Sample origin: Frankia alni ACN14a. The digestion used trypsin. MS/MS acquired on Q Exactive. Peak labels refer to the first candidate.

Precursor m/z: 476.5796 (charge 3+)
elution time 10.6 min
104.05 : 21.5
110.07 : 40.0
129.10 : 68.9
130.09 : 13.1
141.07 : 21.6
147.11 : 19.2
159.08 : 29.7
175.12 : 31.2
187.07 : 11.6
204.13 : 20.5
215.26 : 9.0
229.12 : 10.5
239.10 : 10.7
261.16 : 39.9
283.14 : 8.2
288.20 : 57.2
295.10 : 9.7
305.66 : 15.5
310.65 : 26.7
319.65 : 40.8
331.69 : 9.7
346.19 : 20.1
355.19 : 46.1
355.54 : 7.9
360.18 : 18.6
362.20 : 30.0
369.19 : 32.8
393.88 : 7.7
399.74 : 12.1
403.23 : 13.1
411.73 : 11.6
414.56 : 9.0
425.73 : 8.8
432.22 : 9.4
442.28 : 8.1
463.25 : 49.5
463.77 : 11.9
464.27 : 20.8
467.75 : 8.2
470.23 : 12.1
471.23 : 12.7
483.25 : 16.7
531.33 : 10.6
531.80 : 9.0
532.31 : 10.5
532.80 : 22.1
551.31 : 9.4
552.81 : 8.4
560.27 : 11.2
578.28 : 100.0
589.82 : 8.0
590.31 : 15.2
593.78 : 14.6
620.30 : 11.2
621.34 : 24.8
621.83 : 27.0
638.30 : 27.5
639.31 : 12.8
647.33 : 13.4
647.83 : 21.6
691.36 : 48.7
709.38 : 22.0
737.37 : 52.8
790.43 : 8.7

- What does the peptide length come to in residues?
  14 residues.

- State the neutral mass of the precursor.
  It comes to 1426.717 Da, via (m/z − 1.00728) × 3.

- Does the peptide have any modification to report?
  No reportable modification.

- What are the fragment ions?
  147.11 → y_1+ +K
204.13 → y_2+ +G
261.16 → y_3+ +G
362.20 → y_4+ +T
463.25 → y_5+ +T
578.28 → y_6+ +D
691.36 → y_7+ +I
346.19 → y_7++
790.43 → y_8+ +V
552.81 → y_11++ +RGT
621.34 → y_12++ +H
414.56 → y_12+++
187.07 → b_2+ +GE
638.30 → b_6+
319.65 → b_6++
737.37 → b_7+ +V
369.19 → b_7++
425.73 → b_8++ +I
483.25 → b_9++ +D
129.10 → y_1-H2O+
130.09 → y_1-NH3+
560.27 → y_6-H2O+
620.30 → b_6-H2O+
310.65 → b_6-H2O++
360.18 → b_7-H2O++
159.08 → a_2+
709.38 → a_7+
229.12 → internal-ID
110.07 → immonium H

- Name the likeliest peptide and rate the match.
  GEHRGTVIDTTGGK
Est. probability: 99%